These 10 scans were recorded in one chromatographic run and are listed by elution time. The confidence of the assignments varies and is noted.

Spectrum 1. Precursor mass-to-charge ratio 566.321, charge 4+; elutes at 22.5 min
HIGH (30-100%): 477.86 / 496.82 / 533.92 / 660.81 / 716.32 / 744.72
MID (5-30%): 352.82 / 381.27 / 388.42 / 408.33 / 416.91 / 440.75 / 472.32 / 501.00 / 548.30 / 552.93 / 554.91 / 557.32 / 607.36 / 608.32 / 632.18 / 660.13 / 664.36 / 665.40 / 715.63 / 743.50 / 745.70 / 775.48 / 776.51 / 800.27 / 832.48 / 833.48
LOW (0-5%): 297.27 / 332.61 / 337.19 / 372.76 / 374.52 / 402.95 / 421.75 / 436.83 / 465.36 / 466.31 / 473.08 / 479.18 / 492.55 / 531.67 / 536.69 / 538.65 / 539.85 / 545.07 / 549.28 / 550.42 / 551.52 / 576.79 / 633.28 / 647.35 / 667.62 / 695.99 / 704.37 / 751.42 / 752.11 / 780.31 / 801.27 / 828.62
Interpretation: K[Carbamidomethyl]PAAAPAPAPAPAPAPAKPKEEK
Probability: 45%
Competing matches: [Carbamidomethyl]-KPAAAPAPAPAPAPAPAKPKEEK (15%)
Matched peaks for the first candidate: [(381.27, "b8++"), (416.91, "b9++"), (477.86, "y14+++"), (501.00, "b11++"), (533.92, "y16+++"), (557.32, "y17+++"), (632.18, "y12++"), (660.81, "y21+++"), (664.36, "b7"), (665.40, "b7 13C"), (716.32, "y14++"), (800.27, "y16++"), (832.48, "b9"), (833.48, "b9 13C")]

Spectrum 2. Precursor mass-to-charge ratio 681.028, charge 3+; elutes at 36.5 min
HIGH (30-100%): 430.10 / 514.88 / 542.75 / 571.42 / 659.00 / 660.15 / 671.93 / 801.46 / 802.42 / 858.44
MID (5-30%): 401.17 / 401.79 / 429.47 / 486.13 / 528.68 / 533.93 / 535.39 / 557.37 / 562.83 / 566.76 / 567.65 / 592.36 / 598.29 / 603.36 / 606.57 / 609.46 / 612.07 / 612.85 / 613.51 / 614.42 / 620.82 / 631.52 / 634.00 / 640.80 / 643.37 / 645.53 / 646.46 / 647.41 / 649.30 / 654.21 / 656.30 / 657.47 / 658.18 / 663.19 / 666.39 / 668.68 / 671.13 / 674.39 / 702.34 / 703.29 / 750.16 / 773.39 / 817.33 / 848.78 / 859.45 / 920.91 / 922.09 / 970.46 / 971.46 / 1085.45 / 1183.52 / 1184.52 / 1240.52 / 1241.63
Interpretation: no reliable match

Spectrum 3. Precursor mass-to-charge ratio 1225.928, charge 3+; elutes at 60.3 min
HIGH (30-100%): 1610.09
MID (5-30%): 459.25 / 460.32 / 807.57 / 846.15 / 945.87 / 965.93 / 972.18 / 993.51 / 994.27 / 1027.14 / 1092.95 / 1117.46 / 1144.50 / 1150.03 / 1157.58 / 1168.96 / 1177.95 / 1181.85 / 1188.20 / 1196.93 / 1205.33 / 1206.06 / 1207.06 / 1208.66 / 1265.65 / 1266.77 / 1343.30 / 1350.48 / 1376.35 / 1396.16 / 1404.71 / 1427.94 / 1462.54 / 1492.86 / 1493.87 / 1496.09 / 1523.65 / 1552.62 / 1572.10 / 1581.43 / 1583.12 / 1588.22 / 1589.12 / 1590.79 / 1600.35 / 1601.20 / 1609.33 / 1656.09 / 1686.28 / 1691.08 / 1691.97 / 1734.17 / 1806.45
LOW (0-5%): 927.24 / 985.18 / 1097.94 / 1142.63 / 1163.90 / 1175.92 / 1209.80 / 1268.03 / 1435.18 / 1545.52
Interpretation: GDNQSPIELH[Carbamidomethyl]TKDIKHDPSLQPWSASYDPGSAK
Probability: 10%
Competing matches: GDNQSPIELHTK[Carbamidomethyl]DIKHDPSLQPWSASYDPGSAK (10%); GDNQSPIE[Carbamidomethyl]LHTKDIKHDPSLQPWSASYDPGSAK (5%); [Carbamidomethyl]-GDNQSPIELHTKDIKHDPSLQPWSASYDPGSAK (5%)
Matched peaks for the first candidate: [(459.25, "y5"), (460.32, "y5 13C"), (807.57, "y8-NH3"), (846.15, "y16++"), (927.24, "b16-H2O++"), (972.18, "y18++"), (993.51, "b17++"), (1092.95, "y20++"), (1150.03, "y21++"), (1168.96, "y31+++ or y11"), (1205.33, "y22-H2O++"), (1206.06, "b21++ or y22-NH3++"), (1265.65, "y12"), (1266.77, "y12 13C"), (1492.86, "b13"), (1493.87, "b13 13C"), (1588.22, "y28++"), (1609.33, "b28++"), (1691.08, "y16"), (1691.97, "y16 13C"), (1734.17, "b15")]

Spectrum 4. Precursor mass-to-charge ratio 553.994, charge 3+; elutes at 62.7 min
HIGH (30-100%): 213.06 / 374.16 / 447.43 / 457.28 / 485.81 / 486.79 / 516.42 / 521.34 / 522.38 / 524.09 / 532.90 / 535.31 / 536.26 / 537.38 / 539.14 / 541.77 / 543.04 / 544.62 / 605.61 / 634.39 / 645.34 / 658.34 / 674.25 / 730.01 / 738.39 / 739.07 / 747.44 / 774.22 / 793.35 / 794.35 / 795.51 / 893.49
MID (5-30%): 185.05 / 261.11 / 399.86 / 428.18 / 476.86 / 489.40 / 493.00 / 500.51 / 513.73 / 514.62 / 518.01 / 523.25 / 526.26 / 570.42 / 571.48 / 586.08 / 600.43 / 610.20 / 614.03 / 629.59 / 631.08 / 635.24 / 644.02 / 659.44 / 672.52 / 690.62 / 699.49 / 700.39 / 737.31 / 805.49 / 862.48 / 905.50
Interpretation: no reliable match

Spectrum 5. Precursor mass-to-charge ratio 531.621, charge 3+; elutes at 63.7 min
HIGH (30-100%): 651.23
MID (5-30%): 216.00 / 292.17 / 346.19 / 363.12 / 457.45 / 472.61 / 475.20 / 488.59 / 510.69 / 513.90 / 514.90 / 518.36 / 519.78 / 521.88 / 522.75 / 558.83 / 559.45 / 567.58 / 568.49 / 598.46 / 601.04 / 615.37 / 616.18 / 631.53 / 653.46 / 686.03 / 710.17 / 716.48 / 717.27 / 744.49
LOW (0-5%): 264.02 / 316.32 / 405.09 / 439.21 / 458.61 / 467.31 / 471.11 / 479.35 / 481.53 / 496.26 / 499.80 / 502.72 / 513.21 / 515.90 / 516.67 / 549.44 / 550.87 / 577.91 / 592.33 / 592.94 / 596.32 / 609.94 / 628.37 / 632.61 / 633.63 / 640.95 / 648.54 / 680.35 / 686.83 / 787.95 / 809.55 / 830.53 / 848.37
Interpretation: SGKGPILMELQTYR
Probability: 80%
Matched peaks: [(439.21, "y3"), (513.90, "b10++"), (567.58, "y4"), (653.46, "b7"), (680.35, "y5"), (809.55, "y6")]

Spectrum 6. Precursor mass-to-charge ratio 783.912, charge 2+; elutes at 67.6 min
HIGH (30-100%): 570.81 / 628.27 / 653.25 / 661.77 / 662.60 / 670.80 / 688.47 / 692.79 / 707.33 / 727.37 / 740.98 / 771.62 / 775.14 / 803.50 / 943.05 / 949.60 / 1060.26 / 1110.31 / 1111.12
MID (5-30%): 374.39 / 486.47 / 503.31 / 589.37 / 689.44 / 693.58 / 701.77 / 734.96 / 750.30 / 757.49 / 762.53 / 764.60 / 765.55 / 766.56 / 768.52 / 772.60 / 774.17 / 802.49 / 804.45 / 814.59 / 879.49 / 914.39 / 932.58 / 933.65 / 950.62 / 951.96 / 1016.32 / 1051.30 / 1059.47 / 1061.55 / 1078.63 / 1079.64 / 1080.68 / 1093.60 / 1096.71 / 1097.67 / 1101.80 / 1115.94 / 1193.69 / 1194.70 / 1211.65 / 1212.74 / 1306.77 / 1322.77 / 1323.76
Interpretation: LLQDFFN[Deamidated]GKELNK
Probability: 90%
Competing matches: LLQ[Deamidated]DFFNGKELNK (5%)
Matched peaks for the first candidate: [(374.39, "y3"), (503.31, "y4"), (589.37, "a5"), (670.80, "y11++"), (688.47, "y6"), (689.44, "y6 13C"), (727.37, "y12++"), (764.60, "b6"), (775.14, "precursor-H2O++"), (803.50, "y7"), (804.45, "y7 13C"), (879.49, "b7"), (932.58, "y8-H2O"), (1079.64, "y9-H2O"), (1080.68, "y9-H2O 13C"), (1193.69, "b10"), (1194.70, "y10-H2O"), (1212.74, "y10"), (1306.77, "b11"), (1322.77, "y11-H2O"), (1323.76, "y11-NH3")]

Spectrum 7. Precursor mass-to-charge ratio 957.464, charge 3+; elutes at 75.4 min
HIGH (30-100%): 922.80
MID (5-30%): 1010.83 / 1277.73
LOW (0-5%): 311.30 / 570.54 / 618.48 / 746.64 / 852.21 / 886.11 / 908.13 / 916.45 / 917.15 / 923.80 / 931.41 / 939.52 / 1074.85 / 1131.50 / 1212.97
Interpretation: IVEYLQSYD[Carbamidomethyl]EITAMTGDGVNDAPALK
Probability: 10%
Competing matches: IVEYLQSYDEITAM[Carbamidomethyl]TGDGVNDAPALK (5%); IVEYLQSYDE[Carbamidomethyl]ITAMTGDGVNDAPALK (5%); IVEYLQSYDEITAMTGDGVND[Carbamidomethyl]APALK (5%)
Matched peaks for the first candidate: [(908.13, "b15++"), (1212.97, "b22-H2O++")]

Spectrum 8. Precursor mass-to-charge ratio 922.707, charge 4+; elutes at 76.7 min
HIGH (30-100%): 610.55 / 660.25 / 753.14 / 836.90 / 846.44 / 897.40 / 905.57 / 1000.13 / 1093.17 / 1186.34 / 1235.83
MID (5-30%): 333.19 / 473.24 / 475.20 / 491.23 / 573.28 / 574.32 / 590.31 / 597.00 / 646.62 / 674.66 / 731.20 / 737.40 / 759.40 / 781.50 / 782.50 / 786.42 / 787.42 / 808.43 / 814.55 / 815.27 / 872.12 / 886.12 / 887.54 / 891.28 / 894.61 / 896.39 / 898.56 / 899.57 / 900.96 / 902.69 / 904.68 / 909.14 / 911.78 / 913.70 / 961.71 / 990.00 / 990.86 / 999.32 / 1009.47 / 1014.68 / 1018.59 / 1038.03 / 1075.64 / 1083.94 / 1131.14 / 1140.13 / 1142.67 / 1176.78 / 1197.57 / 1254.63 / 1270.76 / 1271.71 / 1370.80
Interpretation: SGARVDHQTGPIVWGEPGTN[Deamidated]GQHAFYQLIHQGTK
Probability: 50%
Competing matches: SGARVDHQTGPIVWGEPGTNGQHAFYQ[Deamidated]LIHQGTK (10%); SGARVDHQTGPIVWGEPGTNGQHAFYQLIHQ[Deamidated]GTK (10%); SGARVDHQ[Deamidated]TGPIVWGEPGTNGQHAFYQLIHQGTK (5%)
Matched peaks for the first candidate: [(610.55, "b12++"), (660.25, "b13++"), (753.14, "b14++"), (781.50, "b15++"), (814.55, "y14++"), (872.12, "y15++"), (894.61, "b17++"), (1009.47, "b10")]

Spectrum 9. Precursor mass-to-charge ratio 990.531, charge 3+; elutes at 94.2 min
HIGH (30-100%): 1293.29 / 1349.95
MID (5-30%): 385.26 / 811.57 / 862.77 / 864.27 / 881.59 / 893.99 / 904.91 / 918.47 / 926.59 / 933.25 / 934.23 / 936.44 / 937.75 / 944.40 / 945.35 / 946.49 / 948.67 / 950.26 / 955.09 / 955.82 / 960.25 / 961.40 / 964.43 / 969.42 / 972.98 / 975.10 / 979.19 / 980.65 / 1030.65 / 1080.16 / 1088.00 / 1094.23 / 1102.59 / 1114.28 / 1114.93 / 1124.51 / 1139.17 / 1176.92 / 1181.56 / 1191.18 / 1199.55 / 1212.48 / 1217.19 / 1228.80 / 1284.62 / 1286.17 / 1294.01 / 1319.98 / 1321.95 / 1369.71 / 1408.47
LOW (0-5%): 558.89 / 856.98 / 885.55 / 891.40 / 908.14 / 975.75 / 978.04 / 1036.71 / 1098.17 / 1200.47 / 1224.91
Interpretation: [Carbamidomethyl]-TIIPLISQC[Carbamidomethyl]TPKVDFPQDQLATLTGR
Probability: 35%
Matched peaks: [(385.26, "b3"), (862.77, "y23+++"), (944.40, "y17++"), (1088.00, "y19++"), (1102.59, "y10"), (1181.56, "y11-H2O"), (1199.55, "y11"), (1200.47, "y11 13C"), (1293.29, "y23++"), (1349.95, "y24++"), (1369.71, "b24++")]

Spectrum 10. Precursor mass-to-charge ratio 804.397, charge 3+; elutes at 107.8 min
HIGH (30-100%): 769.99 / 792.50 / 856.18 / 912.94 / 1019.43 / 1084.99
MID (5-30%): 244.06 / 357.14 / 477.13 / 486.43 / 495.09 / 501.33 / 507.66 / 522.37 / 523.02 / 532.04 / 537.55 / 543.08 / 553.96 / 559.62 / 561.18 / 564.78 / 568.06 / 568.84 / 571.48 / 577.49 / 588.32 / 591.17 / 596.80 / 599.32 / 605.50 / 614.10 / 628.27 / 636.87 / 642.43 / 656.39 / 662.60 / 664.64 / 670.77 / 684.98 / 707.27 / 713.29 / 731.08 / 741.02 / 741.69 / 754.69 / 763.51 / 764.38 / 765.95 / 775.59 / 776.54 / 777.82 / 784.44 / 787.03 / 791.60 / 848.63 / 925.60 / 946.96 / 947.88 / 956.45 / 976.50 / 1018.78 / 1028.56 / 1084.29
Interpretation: VAM[Oxidation]QDATAQMAM[Carbamidomethyl]LQFISSGLPK
Probability: 20%
Competing matches: VAM[Oxidation]QDATAQM[Carbamidomethyl]AMLQFISSGLPK (5%); [Carbamidomethyl]-VAM[Oxidation]QDATAQMAMLQFISSGLPK (5%)
Matched peaks for the first candidate: [(244.06, "y2"), (357.14, "y3"), (501.33, "y5"), (561.18, "b5"), (588.32, "y6"), (848.63, "y8"), (856.18, "b15++"), (946.96, "b17-H2O++"), (976.50, "y9"), (1084.99, "b20++")]

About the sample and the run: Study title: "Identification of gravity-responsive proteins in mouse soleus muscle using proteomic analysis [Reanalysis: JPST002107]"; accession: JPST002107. Source organism: Mus musculus. Sample details: strain: C57BL/6J; material: soleus muscle; treatment: hypergravity. Proteins were subjected to digestion with trypsin. The mass spectrometer was LTQ Orbitrap Elite. Fragments were measured at unit resolution, so match them within 0.5 m/z.